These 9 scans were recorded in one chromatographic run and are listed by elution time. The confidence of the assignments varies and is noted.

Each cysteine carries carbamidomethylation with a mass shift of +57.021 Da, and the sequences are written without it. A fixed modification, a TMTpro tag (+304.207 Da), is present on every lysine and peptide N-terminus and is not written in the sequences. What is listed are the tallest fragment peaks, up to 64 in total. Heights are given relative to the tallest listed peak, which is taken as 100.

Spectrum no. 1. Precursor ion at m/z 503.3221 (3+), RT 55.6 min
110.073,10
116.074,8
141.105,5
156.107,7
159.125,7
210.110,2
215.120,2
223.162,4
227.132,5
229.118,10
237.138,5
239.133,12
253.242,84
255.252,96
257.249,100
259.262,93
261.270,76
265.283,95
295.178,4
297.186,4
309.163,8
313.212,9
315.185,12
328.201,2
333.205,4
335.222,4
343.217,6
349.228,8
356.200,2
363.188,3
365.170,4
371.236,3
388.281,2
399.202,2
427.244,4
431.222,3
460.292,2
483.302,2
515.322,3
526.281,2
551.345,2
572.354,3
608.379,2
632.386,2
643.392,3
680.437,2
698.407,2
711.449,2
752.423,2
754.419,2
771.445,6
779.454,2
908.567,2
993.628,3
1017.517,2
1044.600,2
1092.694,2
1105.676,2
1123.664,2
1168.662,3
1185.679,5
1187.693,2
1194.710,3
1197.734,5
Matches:
1) KQAGVAIGR [0.90]
Explained intensity: 3% | Backbone bonds with an ion: 5 of 8 | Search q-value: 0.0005 | Species: Cricetulus griseus
Assigned peaks:
  771.445 y8
  643.392 y7
  572.354 y6
  993.628 b4
  515.322 y5
  328.201 y3-17
  754.419 y8-17
  1092.694 b5
  460.292 b3-17^2+

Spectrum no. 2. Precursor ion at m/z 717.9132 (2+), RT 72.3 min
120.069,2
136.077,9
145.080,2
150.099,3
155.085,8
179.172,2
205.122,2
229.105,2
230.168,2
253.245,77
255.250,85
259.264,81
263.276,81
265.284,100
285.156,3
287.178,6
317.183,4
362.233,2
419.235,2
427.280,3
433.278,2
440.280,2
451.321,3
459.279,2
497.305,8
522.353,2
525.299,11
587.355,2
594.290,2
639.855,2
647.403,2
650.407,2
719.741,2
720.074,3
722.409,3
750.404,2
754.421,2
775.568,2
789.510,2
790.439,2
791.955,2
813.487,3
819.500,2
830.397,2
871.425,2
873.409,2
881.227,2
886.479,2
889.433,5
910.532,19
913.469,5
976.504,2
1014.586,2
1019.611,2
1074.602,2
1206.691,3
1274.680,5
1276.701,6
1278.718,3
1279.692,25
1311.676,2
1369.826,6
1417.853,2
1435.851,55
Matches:
1) GYPGAYAK [0.90]
Explained intensity: 10% | Backbone bonds with an ion: 6 of 7 | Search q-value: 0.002
Assigned peaks:
  910.532 y6
  525.299 b2
  136.077 immonium Y
  497.305 a2
  913.469 b6
  451.321 y1
  722.409 a5
  813.487 y5
  750.404 b5
  522.353 y2
  362.233 b1

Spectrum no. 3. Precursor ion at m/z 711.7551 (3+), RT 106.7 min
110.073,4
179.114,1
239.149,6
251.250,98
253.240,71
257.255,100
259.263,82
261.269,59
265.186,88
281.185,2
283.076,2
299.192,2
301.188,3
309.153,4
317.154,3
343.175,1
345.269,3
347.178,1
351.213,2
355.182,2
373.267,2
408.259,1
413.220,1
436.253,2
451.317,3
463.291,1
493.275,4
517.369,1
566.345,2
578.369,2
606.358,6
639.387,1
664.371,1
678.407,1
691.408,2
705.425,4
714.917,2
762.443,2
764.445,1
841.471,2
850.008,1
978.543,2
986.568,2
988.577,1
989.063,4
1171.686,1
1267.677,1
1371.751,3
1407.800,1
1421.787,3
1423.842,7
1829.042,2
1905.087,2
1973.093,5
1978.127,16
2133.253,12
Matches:
1) MGIVGPEFKDK [0.90]
Explained intensity: 6% | Backbone bonds with an ion: 7 of 10 | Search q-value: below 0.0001
Assigned peaks:
  2133.253 precursor
  606.358 b3
  705.425 b4
  493.275 b2
  451.317 y1
  762.443 b5
  714.917 y7^2+
  436.253 b1
  566.345 y2
  764.445 y8^2+
  408.259 a1

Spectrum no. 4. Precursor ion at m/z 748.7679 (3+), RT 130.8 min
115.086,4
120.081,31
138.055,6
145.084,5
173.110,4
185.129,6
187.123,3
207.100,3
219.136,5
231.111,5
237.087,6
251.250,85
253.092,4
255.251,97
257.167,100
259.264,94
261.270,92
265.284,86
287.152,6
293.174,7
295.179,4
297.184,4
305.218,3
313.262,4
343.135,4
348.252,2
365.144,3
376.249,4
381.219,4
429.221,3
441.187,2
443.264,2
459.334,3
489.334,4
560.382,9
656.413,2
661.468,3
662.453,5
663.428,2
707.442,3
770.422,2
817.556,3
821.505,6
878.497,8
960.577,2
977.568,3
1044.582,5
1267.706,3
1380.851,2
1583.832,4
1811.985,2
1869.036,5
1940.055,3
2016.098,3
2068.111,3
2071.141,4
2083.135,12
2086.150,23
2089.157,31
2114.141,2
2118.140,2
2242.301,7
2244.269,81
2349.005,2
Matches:
1) ALAFNGVMFGDRPLK [0.90]
Explained intensity: 17% | Backbone bonds with an ion: 8 of 14 | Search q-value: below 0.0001 | Species: Cricetulus griseus
Assigned peaks:
  2244.269 precursor
  120.081 immonium F
  560.382 b3
  878.497 b6
  1869.036 y14
  376.249 b1
  1583.832 b12
  489.334 b2
  707.442 b4
  1267.706 y8
  661.468 y3
  817.556 y4
  977.568 b7
  348.252 a1

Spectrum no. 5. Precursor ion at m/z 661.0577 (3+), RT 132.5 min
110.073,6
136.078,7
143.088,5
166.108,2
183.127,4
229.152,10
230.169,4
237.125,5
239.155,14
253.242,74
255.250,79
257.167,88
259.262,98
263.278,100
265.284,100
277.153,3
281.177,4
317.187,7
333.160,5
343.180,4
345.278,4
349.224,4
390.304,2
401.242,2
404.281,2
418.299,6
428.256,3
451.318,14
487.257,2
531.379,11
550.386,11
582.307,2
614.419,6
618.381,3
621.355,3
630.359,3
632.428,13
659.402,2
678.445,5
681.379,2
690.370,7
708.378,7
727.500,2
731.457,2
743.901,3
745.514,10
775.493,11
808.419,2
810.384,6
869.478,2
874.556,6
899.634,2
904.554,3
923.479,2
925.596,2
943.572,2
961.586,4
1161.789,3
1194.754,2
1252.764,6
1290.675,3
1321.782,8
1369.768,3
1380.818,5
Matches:
1) ILTLESMNPQVK [0.90]
Explained intensity: 12% | Backbone bonds with an ion: 10 of 11 | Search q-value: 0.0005 | Species: Cricetulus griseus
Assigned peaks:
  451.318 y1
  632.428 b3
  775.493 y4
  550.386 y2
  531.379 b2
  745.514 b4
  874.556 b5
  418.299 b1
  614.419 b3-18
  678.445 y3
  961.586 b6
  727.500 b4-18
  943.572 b6-18
  390.304 a1

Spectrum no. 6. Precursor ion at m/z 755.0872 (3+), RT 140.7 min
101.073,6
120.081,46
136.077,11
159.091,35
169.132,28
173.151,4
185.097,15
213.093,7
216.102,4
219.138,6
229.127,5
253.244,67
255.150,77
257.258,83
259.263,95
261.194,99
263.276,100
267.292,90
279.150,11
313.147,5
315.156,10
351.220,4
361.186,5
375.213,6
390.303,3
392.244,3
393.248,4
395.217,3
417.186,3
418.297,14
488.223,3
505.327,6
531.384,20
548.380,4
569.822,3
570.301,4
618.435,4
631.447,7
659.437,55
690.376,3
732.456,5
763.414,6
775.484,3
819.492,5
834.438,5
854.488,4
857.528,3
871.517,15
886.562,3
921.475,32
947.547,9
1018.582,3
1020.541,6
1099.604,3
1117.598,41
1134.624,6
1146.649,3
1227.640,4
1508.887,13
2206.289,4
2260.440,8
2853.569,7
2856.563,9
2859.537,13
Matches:
1) LLQPDFQPVSASQLYPR [0.99]
Explained intensity: 24% | Backbone bonds with an ion: 10 of 16 | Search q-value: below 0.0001
Assigned peaks:
  659.437 b3
  120.081 immonium F
  1117.598 y10
  921.475 y8
  531.384 b2
  871.517 b5
  418.297 b1
  136.077 immonium Y
  631.447 a3
  763.414 y6
  1020.541 y9
  834.438 y7
  1227.640 y11-18
  854.488 b5-17
  1018.582 b6
  390.303 a1
  1146.649 b7

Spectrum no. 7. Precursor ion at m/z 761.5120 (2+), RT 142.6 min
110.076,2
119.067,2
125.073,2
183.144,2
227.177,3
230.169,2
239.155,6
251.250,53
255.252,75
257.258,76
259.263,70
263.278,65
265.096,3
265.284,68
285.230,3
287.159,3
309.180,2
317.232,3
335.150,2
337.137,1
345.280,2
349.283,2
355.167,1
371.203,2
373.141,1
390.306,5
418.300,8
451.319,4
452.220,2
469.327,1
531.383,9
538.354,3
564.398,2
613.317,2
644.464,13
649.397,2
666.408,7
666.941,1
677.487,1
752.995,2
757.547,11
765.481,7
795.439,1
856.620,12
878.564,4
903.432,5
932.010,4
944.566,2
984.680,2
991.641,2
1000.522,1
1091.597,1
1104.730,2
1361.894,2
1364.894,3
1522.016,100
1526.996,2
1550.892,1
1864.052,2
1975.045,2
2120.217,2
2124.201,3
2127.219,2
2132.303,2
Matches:
1) LLLLVQSK [0.90]
Explained intensity: 28% | Backbone bonds with an ion: 7 of 7 | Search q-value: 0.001
Assigned peaks:
  1522.016 precursor
  644.464 b3
  856.620 b5
  757.547 b4
  531.383 b2
  418.300 b1
  765.481 y4
  666.408 y3
  390.306 a1
  878.564 y5
  451.319 y1
  538.354 y2
  984.680 b6
  1104.730 y7
  991.641 y6
  752.995 precursor-17^2+

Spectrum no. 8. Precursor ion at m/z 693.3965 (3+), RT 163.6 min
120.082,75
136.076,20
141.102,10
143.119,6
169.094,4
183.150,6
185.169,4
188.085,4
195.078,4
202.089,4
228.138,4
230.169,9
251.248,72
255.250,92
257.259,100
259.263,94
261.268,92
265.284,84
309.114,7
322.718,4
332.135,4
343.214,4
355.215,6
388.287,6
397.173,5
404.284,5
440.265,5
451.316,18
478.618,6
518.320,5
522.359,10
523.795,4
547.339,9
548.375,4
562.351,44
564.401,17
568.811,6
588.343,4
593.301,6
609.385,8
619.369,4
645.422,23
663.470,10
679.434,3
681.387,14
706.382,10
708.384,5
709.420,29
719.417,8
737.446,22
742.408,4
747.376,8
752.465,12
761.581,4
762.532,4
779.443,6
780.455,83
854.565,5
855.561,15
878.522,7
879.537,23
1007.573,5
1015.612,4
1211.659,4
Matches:
1) GSIFAVFDSIQSAK [0.99]
Explained intensity: 27% | Backbone bonds with an ion: 8 of 13 | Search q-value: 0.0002 | Species: Cricetulus griseus
Assigned peaks:
  780.455 b5
  120.082 immonium F
  562.351 b3
  709.420 b4
  879.537 b6
  737.446 y4
  451.316 y1
  752.465 a5
  522.359 y2
  609.385 y3

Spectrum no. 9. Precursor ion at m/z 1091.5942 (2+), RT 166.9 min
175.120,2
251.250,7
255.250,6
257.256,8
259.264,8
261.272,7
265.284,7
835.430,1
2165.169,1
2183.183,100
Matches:
1) QGFGELLQAVPLTDSFR [0.60]
Assigned peaks:
  175.120 y1
  835.430 y7

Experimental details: The sample derives from Cricetulus griseus. Recorded for this sample: run type: fraction series; strain: CHO-K1 GS; material: cells; extract: tryptic peptides, high pH reversed-phase fraction; fraction: fraction 4. The digesting enzyme was trypsin. Run on timsTOF Pro.